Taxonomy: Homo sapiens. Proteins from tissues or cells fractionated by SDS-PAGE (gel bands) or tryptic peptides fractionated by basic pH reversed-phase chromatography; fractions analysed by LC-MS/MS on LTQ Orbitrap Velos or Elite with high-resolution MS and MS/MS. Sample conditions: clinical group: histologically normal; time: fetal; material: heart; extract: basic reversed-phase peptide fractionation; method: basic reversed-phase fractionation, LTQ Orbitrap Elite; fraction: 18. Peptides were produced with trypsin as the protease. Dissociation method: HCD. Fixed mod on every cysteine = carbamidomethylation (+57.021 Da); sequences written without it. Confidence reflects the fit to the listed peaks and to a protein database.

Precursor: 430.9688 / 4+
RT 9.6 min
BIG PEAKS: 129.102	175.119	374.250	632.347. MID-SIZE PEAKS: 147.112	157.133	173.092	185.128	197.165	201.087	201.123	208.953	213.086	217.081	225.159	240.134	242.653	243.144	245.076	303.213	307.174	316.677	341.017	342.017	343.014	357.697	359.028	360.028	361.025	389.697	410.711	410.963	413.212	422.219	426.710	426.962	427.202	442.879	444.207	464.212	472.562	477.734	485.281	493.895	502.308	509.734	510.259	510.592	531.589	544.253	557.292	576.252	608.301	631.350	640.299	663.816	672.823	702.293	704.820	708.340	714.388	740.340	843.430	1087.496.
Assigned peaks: 175.12: y1; 303.21: y2; 374.25: y3; 502.31: y4; 631.35: y5; 389.70: y6++; 576.25: y9++; 640.30: y10++; 427.20: y10+++; 704.82: y11++; 740.34: y12++; 493.90: y12+++; 531.59: y13+++; 485.28: y4-NH3; 243.14: y4-NH3++; 307.17: y5-H2O++; 714.39: y6-CH4SO; 357.70: y6-CH4SO++; 843.43: y7-CH4SO; 509.73: y8-H2O++; 1087.50: y9-CH4SO; 544.25: y9-CH4SO++; 608.30: y10-CH4SO++; 672.82: y11-CH4SO++; 708.34: y12-CH4SO++; 225.16: b2-NH3; 426.71: precursor-NH3++++; 444.21: int AEKD; 426.96: precursor-NH3++++ M+1
Proposed peptides:
1) KLAEKDEEM[+15.9949]EQAKR - very strong
Mods: oxidation on M9
Chemical formula: C70H121N21O27S
Calculated mass: 1719.8461 Da
Precursor error: -0.0 ppm
Explained intensity: 43%
Neutral mass: 1719.846 Da
Order taken from the database: D6-E8